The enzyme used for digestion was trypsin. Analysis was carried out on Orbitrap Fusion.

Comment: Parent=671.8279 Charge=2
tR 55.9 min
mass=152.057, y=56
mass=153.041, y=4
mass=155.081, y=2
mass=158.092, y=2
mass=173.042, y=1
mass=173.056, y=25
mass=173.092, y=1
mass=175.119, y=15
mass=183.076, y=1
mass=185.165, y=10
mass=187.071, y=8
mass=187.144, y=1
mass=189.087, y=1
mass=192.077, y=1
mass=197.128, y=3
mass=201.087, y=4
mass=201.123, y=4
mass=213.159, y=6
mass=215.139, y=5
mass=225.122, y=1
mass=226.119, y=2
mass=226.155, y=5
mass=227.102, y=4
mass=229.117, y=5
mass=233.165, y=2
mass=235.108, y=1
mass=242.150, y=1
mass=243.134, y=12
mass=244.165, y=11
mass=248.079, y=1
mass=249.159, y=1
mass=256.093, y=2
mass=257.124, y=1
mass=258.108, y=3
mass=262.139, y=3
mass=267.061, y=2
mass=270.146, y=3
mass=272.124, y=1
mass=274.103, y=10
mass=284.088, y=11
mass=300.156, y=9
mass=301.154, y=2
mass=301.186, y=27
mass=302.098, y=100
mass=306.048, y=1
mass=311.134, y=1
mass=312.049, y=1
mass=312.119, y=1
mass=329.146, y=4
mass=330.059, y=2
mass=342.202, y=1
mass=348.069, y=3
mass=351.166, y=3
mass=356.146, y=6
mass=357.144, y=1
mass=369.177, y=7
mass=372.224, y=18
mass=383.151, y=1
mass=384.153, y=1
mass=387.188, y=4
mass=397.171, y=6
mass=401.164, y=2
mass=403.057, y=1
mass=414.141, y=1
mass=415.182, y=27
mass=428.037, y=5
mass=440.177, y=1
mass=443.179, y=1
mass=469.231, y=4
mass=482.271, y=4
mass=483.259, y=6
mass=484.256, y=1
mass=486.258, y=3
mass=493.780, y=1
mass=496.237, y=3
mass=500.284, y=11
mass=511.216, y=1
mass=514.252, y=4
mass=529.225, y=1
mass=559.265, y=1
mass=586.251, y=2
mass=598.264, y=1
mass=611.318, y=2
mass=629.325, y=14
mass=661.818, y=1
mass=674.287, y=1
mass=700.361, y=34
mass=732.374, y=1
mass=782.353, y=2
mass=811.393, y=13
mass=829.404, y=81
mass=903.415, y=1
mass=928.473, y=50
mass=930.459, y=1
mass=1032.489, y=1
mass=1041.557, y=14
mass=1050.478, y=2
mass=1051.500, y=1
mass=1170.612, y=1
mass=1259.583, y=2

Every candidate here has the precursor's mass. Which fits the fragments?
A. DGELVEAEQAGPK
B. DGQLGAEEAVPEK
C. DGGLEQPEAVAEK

Candidate A. Matched b and y ions: 13 for A, 2 for B and 2 for C.

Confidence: secure
Fragment annotation: 155.081 [GP internal], 173.056 [b2], 173.092 [EA-CO internal], 183.076 [EA-H2O internal], 185.165 [LV-CO internal], 187.071 [GE internal], 201.087 [EA internal], 201.123 [VE-CO internal], 213.159 [LV internal], 215.139 [EL-CO internal], 225.122 [EL-H2O internal], 226.119 [AGP internal], 226.155 [y2-H2O], 229.117 [VE internal], 243.134 [EL internal], 244.165 [y2], 257.124 [QAG internal], 258.108 [EQ internal], 274.103 [a3], 284.088 [b3-H2O], 300.156 [GEL internal], 301.186 [y3], 302.098 [b3], 311.134 [AEQ-H2O internal], 329.146 [AEQ internal], 342.202 [ELV internal], 372.224 [y4], 387.188 [a4], 397.171 [b4-H2O], 415.182 [b4], 483.259 [y5-NH3], 486.258 [a5], 496.237 [b5-H2O], 500.284 [y5], 514.252 [b5], 611.318 [y6-H2O], 629.325 [y6], 700.361 [y7], 811.393 [y8-H2O], 829.404 [y8], 928.473 [y9], 1041.557 [y10]